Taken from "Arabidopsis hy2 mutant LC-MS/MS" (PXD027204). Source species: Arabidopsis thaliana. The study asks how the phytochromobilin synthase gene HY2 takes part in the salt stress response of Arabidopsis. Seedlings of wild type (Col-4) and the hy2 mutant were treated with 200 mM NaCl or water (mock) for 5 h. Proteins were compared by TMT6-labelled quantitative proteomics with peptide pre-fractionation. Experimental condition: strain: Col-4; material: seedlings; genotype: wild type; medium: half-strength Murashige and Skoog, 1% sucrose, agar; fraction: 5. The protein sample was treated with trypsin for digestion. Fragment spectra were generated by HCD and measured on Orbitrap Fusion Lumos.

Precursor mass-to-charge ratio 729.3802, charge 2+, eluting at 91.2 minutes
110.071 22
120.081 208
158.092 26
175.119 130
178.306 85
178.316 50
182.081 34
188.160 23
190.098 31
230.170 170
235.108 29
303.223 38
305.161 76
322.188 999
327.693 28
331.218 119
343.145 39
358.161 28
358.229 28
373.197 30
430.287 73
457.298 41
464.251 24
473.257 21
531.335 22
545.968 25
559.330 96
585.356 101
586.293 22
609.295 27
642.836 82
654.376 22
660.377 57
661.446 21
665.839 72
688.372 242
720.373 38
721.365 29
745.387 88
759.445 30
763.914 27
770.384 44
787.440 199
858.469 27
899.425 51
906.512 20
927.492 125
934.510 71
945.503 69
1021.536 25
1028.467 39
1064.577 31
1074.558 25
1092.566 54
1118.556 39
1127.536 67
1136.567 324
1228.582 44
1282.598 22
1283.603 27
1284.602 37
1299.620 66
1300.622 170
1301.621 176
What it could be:
- (+229.16)-TVEEVFSDFR	firm
Chemical formula: C63[13C]4H101N14[15N]O21; Calculated mass: 1456.7401 Da; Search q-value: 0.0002; Observed mass: 1456.746 Da; Stretches of unproven order: none
What each peak is:
110.071 22 unknown
120.081 208 imm F
158.092 26 y1-NH3
175.119 130 y1
178.306 85 unknown
178.316 50 unknown
182.081 34 unknown
188.160 23 unknown
190.098 31 unknown
230.170 170 tag ion
235.108 29 internal FS
303.223 38 a1
305.161 76 y2-NH3
322.188 999 y2
327.693 28 unknown
331.218 119 b1
343.145 39 unknown
358.161 28 internal VEE
358.229 28 unknown
373.197 30 unknown
430.287 73 b2
457.298 41 unknown
464.251 24 unknown
473.257 21 unknown
531.335 22 a3
545.968 25 unknown
559.330 96 b3
585.356 101 unknown
586.293 22 unknown
609.295 27 unknown
642.836 82 unknown
654.376 22 unknown
660.377 57 a4
661.446 21 unknown
665.839 72 unknown
688.372 242 b4
720.373 38 precursor-H2O 2+
721.365 29 unknown
745.387 88 unknown
759.445 30 a5
763.914 27 unknown
770.384 44 y6
787.440 199 b5
858.469 27 unknown
899.425 51 y7
906.512 20 a6
927.492 125 unknown
934.510 71 b6
945.503 69 unknown
1021.536 25 b7
1028.467 39 y8
1064.577 31 unknown
1074.558 25 unknown
1092.566 54 unknown
1118.556 39 b8-H2O
1127.536 67 y9
1136.567 324 b8
1228.582 44 unknown
1282.598 22 unknown
1283.603 27 unknown
1284.602 37 unknown
1299.620 66 unknown
1300.622 170 unknown
1301.621 176 unknown